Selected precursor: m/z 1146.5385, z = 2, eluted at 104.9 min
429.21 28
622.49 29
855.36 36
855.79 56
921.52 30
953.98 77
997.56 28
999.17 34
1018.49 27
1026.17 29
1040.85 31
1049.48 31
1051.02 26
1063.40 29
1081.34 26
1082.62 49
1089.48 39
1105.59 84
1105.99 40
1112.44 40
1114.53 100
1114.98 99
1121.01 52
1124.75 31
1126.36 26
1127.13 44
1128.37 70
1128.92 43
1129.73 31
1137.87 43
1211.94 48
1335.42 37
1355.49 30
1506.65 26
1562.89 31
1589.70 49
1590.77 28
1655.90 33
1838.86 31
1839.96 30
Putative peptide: (-17.03)-QGLM(+15.99)TTVHATTASQLTVDGSM(+15.99)K (0.60)
Identified fragments: 429.21 = b4; 921.52 = b9-NH3; 1063.40 = y10-H2O; 1081.34 = y10; 1137.87 = precursor-H2O^2; 1562.89 = y15

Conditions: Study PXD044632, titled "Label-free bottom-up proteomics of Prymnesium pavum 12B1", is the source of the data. Taxon: Prymnesium parvum. Sample conditions: strain: 12B1; material: lyophilized cell pellet; extract: tryptic peptides (urea/SDS lysate). The proteins were cleaved with trypsin. Instrument and fragmentation method: Orbitrap Fusion, CID. Low-resolution MS/MS; allow 0.5 m/z on fragment masses.